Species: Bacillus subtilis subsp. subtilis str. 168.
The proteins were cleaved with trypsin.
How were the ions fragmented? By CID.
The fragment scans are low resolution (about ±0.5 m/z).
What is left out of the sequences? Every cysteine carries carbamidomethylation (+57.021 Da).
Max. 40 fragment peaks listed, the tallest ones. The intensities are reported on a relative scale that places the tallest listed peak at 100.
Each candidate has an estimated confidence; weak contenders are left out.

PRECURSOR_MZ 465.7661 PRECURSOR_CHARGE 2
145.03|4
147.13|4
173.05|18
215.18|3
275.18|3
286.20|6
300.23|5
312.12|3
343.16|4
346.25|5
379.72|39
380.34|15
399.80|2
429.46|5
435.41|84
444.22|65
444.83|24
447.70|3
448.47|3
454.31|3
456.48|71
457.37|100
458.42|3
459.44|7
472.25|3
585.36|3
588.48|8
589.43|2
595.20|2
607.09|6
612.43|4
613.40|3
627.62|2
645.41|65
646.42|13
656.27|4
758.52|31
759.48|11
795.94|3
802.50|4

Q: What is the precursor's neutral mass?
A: The calculation (m/z − 1.00728) × 2 returns 929.518 Da.

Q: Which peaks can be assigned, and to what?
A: y1 +K = 147.13; y2 +K = 275.18; y3 +A = 346.25; y4 +L = 459.44; y5 +E = 588.48; y6 +G = 645.41; y7 +I = 758.52; y7++ = 379.72; b1 +[+43.0058]-E = 173.05; b2 +I = 286.20; b3 +G = 343.16; b4 +E = 472.25; b5 +L = 585.36; b6 +A = 656.27; b4-H2O = 454.31; a1 = 145.03; precursor-H2O++ = 456.48; y5 M+1 = 589.43; y6 M+1 = 646.42; y7 M+1 = 759.48

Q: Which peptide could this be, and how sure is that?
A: [+43.0058]-EIGELAKK
P(correct): 0.90

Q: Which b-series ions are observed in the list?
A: b1, b2, b3, b4, b5 and b6.